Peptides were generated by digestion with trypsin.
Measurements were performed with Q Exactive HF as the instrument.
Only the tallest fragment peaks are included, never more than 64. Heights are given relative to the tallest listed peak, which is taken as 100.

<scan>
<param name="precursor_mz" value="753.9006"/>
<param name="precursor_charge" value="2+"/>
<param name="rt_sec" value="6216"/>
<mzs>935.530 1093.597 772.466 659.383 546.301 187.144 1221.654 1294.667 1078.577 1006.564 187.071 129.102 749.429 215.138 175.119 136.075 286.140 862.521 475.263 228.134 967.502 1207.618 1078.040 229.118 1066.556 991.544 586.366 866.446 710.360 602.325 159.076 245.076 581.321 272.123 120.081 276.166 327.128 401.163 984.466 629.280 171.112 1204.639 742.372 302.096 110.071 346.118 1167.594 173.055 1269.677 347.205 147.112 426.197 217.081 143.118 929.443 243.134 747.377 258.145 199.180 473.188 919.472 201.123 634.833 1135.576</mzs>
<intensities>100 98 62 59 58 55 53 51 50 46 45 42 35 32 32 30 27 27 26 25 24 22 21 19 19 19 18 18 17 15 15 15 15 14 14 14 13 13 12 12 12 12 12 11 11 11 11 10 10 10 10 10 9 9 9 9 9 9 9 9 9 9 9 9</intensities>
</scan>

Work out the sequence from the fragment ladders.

The precursor, m/z 753.9006 with charge state 2+, has neutral mass 1505.787 Da.

y series read C-terminus first; origin at water plus a proton (19.018):
y1 175.119: +156.101 = R
y2 276.166: +101.047 = T
y3 347.205: +71.039 = A
y4 475.263: +128.058 = Q
y5 546.301: +71.038 = A
y6 659.383: +113.082 = L/I
y7 772.466: +113.083 = L/I
y8 935.530: +163.064 = Y
y9 1006.564: +71.034 = A
y10 1093.597: +87.033 = S
y11 1221.654: +128.057 = Q
Delta (MH+ - last y): 285.14 = a gap, perhaps E + R, or V + W

b fragments, read from the N-terminus, starting with one proton (1.007):
b? 187.071: +186.064 = a gap, perhaps W, or A + D, or E + G
b? 286.140: +99.069 = V

Result: [gap 186.064]VQSAYLLAQATR, incomplete where a mass is shown. Any L could be I.

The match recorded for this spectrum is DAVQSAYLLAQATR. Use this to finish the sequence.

186.064: DA, 186.064 by calculation
Peptide mass: 1505.784 Da (calculated).

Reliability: very high, 99%
Peak annotations:
Imm-Y: 136.075
internal-AV-28: 143.118
a(2): 159.076
internal-AV: 171.112
y(1): 175.119
b(2): 187.071
internal-VQ: 228.134
a(3): 258.145
y(2): 276.166
b(3): 286.140
y(3): 347.205
y(4): 475.263
y(5): 546.301
y(11)-18^2: 602.325
y(6): 659.383
y(7): 772.466
y(8): 935.530
y(9): 1006.564
y(10): 1093.597
y(11)-17: 1204.639
y(11): 1221.654